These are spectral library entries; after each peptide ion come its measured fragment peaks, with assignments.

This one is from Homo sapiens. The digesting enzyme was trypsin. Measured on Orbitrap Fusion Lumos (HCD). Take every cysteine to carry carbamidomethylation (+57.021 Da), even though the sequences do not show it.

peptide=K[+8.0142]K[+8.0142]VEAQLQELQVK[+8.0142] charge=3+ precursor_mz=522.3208
137.1164 11 b_2(2+)
155.1269 11 y_1
242.1504 13 internal QL
254.1957 15 y_2
284.0883 12
295.2044 11
302.0988 19
341.7107 8
342.2080 9 b_6-NH3(2+)
353.1826 8 internal LQE-H2O
365.2286 8 y_3-NH3
367.7194 9 y_6-H2O(2+)
369.1776 18
371.1935 14 internal LQE
375.7419 11
382.2551 11 y_3
384.2568 8
384.7523 16
387.1886 9
393.2655 12
397.1729 13
407.2626 8 b_7(2+)
415.1836 8
445.2527 22
495.3392 29 y_4
516.2906 100
572.3755 9 b_5
606.3702 8 y_5-H2O
612.3660 11
624.3819 64 y_5
629.3748 42
682.4149 10
683.4095 7 b_6-NH3
700.4333 36 b_6
734.4277 12 y_6-H2O
735.4154 44 y_6-NH3
742.4592 9
752.4405 59 y_6
813.5170 16 b_7
865.5244 34 y_7
Est. probability: 0.99

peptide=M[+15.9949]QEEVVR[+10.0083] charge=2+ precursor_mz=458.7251
127.0864 9
129.1021 34
130.0861 9
136.0756 11
147.1128 13
165.0692 34
175.1189 20
185.1273 38 y_1
212.1033 11 b_2-CH4SO
244.1659 9
259.0748 8 b_2-NH3
276.1019 12 b_2
284.1964 28 y_2
296.0885 13
301.1297 11
377.7148 15
383.2657 28 y_3
392.6932 8
409.2094 22
418.2144 10
420.2717 9
426.3080 8
426.7278 36 precursor-CH4SO(2+)
441.2114 18
494.2980 12 y_4-H2O
512.3087 68 y_4
558.3017 8
559.3035 12
600.3475 22
617.3542 17
623.3384 13 y_5-H2O
641.3521 100 y_5
672.3587 11
673.3330 12
674.3326 34
752.3853 54 y_6-NH3
769.4114 29 y_6
779.3951 39
785.3604 8
802.3964 9
Est. probability: 0.99

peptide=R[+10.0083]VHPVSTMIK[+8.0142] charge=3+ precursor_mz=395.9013
110.0715 16 H immonium
120.0810 33
129.1025 26
136.0760 33
137.1038 40
137.1168 40 y_1-H2O
155.1274 37 y_1
169.1339 37
175.1194 20
185.1277 15
188.1287 16
197.1289 19
201.1241 24
215.1397 22
217.1376 22
266.1863 16 b_2
268.2122 16 y_2
274.1460 16
286.1900 63
288.2036 17
300.1878 27 b_5(2+)
302.1181 19
334.6981 18 b_6-H2O(2+)
375.2508 30 a_3
376.2167 16
385.2232 42 b_7-H2O(2+)
403.2456 100 b_3
443.2447 41
446.2736 21
473.2364 28
545.3076 20
547.2907 39
548.3115 22
572.3059 31
587.3331 36 y_5
677.3558 26
686.4019 24 b_6
769.4340 16 b_7-H2O
787.4470 18 b_7
890.4920 17
Est. probability: 0.99